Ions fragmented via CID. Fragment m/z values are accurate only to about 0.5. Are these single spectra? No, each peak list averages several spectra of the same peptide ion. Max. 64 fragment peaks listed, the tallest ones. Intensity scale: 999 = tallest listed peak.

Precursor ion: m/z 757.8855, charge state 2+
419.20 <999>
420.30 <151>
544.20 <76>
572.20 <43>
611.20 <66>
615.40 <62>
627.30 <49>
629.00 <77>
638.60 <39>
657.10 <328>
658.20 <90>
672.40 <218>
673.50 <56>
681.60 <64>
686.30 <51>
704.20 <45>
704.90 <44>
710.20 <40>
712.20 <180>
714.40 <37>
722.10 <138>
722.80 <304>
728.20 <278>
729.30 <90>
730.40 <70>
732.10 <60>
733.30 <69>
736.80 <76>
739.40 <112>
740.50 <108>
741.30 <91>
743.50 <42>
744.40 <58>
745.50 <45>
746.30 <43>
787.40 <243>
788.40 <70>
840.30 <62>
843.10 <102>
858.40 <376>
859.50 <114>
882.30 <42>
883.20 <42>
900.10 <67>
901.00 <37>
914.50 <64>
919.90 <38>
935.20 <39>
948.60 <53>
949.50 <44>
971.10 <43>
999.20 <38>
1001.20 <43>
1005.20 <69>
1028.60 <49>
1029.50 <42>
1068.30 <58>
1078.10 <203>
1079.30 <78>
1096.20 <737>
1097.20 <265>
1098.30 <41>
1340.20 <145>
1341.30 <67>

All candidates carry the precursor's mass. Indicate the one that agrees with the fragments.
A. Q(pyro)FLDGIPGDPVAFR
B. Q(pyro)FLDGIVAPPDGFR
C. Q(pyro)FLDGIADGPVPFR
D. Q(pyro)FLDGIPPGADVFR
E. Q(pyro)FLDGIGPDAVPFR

(C)
The counts of b and y ions that match are 9 for A, 8 for B, 16 for C, 8 for D and 12 for E.

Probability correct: 0.99
Peak identities: 419.20 is y3, 420.30 is y3 13C, 544.20 is b5, 572.20 is y11++, 615.40 is y5, 657.10 is b6, 658.20 is b6 13C, 672.40 is y6, 673.50 is y6 13C, 710.20 is b7-H2O, 728.20 is b7, 729.30 is b7 13C, 787.40 is y7, 788.40 is y7 13C, 840.30 is y8-H2O, 843.10 is b8, 858.40 is y8, 859.50 is y8 13C, 882.30 is b9-H2O, 883.20 is b9-NH3, 1028.60 is y10, 1096.20 is b11, 1097.20 is b11 13C